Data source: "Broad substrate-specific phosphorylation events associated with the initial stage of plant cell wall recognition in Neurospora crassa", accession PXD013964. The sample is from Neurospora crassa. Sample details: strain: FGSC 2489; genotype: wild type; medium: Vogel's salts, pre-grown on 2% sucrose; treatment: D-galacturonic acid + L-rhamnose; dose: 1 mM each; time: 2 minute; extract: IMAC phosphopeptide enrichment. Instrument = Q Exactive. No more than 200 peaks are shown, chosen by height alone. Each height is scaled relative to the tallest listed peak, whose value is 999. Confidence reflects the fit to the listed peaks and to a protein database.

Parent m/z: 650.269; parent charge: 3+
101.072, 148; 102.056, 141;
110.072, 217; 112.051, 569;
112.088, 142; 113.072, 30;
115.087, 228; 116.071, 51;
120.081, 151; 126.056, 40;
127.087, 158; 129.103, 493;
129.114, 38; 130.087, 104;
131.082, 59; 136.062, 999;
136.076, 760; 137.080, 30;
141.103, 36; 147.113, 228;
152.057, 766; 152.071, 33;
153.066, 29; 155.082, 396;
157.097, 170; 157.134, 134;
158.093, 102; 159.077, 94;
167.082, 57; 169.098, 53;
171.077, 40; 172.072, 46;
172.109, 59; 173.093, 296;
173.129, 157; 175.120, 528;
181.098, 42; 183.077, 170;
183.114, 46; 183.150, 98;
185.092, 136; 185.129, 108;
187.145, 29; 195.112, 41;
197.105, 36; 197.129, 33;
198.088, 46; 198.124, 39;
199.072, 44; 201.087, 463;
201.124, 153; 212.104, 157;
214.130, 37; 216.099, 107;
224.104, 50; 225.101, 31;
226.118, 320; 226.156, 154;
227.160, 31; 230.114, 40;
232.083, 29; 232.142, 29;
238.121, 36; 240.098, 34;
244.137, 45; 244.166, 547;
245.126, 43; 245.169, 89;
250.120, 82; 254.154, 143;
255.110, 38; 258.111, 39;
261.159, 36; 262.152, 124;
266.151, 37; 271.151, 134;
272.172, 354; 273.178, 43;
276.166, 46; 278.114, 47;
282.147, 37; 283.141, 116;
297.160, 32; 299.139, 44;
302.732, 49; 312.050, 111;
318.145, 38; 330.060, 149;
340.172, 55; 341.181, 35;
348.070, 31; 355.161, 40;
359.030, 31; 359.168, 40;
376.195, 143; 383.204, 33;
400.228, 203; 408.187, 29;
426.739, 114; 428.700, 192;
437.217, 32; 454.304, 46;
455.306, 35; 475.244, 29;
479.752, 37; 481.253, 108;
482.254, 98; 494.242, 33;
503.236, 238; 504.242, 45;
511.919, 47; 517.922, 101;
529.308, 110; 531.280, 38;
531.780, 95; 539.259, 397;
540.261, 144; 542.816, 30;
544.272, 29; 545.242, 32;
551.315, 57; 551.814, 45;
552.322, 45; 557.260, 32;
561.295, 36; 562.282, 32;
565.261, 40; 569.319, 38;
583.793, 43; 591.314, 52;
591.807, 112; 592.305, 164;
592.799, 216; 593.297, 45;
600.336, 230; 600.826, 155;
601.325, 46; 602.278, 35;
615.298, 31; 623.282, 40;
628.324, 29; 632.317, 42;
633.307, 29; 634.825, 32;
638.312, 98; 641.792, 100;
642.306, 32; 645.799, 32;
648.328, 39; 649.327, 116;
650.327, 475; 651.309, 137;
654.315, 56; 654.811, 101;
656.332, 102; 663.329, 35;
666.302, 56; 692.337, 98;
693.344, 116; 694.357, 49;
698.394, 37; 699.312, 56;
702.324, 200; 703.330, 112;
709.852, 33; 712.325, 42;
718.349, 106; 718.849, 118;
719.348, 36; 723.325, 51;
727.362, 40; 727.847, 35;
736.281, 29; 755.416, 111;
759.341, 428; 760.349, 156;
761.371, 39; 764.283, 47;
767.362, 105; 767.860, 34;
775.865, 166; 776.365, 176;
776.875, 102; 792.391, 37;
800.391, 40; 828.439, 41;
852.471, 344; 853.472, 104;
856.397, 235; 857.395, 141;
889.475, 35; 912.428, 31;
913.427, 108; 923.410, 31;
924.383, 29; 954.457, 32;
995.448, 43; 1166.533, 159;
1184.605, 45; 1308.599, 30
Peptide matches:
* RNS(ph)YYGTNGPGYYNSR	0.99
Modified residues: phosphorylation on S3
Backbone bonds with an ion: 10 of 15
Precursor neutral mass: 1947.785 Da
Matched peaks:
- Imm-R-NH3, 112.088
- a1, 129.114
- y1-NH3, 158.093
- y1, 175.120
- int(GPG), 212.104
- y2-H2O, 244.137
- y2-NH3, 245.126
- y2, 262.152
- b2, 271.151
- int(PGY), 318.145
- b3-H3PO4, 340.172
- y3-NH3, 359.168
- y3, 376.195
- y7++, 428.700
- b4-H3PO4, 503.236
- b4-H3PO4 iso1, 504.242
- y4, 539.259
- y4 iso1, 540.261
- b5-H3PO4, 666.302
- y5, 702.324
- y5 iso1, 703.330
- b6-H3PO4, 723.325
- a5, 736.281
- y6, 759.341
- y6 iso1, 760.349
- b5, 764.283
- y7, 856.397
- y7 iso1, 857.395
- y8, 913.427
- b9-H3PO4, 995.448